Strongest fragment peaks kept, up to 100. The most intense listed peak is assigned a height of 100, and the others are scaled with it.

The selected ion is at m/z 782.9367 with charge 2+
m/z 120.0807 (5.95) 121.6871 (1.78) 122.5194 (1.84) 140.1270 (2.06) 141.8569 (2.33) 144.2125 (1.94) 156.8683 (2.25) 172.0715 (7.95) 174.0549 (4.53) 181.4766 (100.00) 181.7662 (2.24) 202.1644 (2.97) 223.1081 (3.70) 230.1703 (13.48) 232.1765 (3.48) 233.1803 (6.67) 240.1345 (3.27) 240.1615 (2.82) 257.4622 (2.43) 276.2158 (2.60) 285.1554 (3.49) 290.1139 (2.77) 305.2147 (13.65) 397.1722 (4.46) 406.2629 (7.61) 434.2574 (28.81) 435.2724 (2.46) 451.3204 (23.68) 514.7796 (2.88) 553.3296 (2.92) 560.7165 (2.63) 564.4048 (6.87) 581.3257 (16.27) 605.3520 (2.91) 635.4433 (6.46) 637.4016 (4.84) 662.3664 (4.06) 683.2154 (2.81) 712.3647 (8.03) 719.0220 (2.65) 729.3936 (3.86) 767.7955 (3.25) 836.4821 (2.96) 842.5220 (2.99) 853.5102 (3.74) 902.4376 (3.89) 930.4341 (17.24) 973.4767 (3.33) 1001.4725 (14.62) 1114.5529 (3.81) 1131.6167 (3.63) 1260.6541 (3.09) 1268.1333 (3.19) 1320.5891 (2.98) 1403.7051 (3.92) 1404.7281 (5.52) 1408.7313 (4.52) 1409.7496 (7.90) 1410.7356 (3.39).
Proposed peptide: [TMTpro]-EFMW[Dioxidation]ALK[TMTpro]
ID confidence: 0.90
Formula: C61[13C]14H115N11[15N]4O18S
Precursor error: -1.8 ppm
Share of listed intensity explained: 41%
Backbone bonds with an ion: 6 of 6
Observed mass: 1563.859 Da
Peaks accounted for: 434.2574 is b1, 451.3204 is y1, 930.4341 is b4, 581.3257 is b2, 1001.4725 is b5, 305.2147 is tag ion, 712.3647 is b3, 406.2629 is a1, 564.4048 is y2, 635.4433 is y3, 120.0807 is F immonium, 902.4376 is a4, 1114.5529 is b6, 853.5102 is y4, 1131.6167 is y6, 973.4767 is a5, 836.4821 is y4-NH3, 553.3296 is a2

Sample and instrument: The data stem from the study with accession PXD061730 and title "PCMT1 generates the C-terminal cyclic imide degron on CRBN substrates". The study covers Homo sapiens and Mus musculus. The sample: run type: fraction series; material: hippocampus; tmt channels: wild type and Crbn knockout mice (4 each); fraction: 7. Enzymatic digestion was performed using trypsin. Run on Orbitrap Eclipse, fragmented with HCD.